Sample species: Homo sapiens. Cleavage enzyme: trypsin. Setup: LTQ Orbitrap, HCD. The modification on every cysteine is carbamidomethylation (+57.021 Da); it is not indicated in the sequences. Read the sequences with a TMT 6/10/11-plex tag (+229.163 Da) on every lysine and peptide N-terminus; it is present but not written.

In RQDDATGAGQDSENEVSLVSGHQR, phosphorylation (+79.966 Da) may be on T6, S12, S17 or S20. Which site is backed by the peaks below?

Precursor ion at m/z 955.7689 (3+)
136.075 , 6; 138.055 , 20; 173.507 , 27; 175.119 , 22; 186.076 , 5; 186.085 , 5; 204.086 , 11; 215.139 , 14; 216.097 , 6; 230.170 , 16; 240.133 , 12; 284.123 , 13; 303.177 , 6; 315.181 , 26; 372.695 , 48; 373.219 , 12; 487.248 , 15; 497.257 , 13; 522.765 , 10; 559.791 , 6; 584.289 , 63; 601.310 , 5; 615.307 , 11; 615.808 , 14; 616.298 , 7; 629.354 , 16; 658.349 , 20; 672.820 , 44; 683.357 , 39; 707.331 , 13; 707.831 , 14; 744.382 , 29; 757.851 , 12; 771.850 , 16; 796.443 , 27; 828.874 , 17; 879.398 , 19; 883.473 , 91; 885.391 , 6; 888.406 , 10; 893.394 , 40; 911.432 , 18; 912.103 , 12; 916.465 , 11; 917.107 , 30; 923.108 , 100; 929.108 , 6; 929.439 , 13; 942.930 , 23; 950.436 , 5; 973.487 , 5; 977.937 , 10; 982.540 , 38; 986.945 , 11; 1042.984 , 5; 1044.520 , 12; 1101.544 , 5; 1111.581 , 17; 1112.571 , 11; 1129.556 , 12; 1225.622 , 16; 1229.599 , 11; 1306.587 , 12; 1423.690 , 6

The modification is on S12: RQDDATGAGQDS[Phospho]ENEVSLVSGHQR. Judged by y8+ at 883.473, y9+ at 982.540 and y10+ at 1111.581, the fit is to S12 and not to S17. A modification at S12 accounts for b7++ at 487.248, b11++ at 672.820 and b8+ at 1044.520, whereas one at T6 does not. When tested against y5+ at 584.289, y6+ at 683.357 and y8+ at 883.473, the placement at S12 holds and the placement at S20 does not.

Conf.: firm
Peaks accounted for: 175.119 = y1+ | 303.177 = y2+ | 497.257 = y4+ | 584.289 = y5+ | 683.357 = y6+ | 796.443 = y7+ | 883.473 = y8+ | 982.540 = y9+ | 1111.581 = y10+ | 1225.622 = y11+ | 629.354 = b3+ | 315.181 = b3++ | 744.382 = b4+ | 372.695 = b4++ | 916.465 = b6+ | 973.487 = b7+ | 487.248 = b7++ | 1044.520 = b8+ | 522.765 = b8++ | 1101.544 = b9+ | 1229.599 = b10+ | 615.307 = b10++ | 672.820 = b11++ | 1423.690 = y13-H3PO4+ | 707.331 = b12-H3PO4++ | 771.850 = b13-H3PO4++ | 828.874 = b14-H3PO4++ | 893.394 = b15-H3PO4++ | 942.930 = b16-H3PO4++ | 1042.984 = b18-H3PO4++ | 923.108 = parent-H3PO4+++ | 186.085 = int GQ | 230.170 = intact tag | 615.808 = b10++ isotope | 707.831 = b12-H3PO4++ isotope